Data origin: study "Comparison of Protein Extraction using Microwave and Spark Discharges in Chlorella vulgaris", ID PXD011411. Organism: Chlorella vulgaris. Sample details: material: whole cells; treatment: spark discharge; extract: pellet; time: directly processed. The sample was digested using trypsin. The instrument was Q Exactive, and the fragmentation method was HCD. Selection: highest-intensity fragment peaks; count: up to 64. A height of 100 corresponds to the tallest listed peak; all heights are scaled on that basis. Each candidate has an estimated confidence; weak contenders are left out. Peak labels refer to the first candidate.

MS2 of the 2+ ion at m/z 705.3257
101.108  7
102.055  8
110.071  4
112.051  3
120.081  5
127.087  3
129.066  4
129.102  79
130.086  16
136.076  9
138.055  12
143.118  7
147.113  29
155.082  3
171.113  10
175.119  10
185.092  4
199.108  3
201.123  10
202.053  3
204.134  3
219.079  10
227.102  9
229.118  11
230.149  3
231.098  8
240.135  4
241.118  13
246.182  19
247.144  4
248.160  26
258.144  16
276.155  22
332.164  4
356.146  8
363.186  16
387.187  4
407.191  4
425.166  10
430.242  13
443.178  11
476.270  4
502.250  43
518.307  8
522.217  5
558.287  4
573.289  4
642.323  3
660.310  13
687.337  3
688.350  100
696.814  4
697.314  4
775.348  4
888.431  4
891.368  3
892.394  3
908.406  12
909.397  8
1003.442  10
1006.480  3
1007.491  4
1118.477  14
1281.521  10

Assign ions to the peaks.
147.113  y1
276.155  y2
502.250  y4
573.289  y5
660.310  y6
775.348  y7
888.431  y8
1003.442  y9
1118.477  y10
407.191  b3
522.217  b4
908.406  b8
129.102  y1-H2O
130.086  y1-NH3
258.144  y2-H2O
387.187  y3-H2O
891.368  b8-NH3
101.108  a1
696.814  parent-NH3 2+
356.146  int. PEE
102.055  imm E
136.076  imm Y
697.314  parent-NH3 2+ isotope

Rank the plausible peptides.
KYDDIDSAPEEK (prob. 99%)

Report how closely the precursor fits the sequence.
From the calculated m/z, 705.3252, an error of +0.7 ppm follows.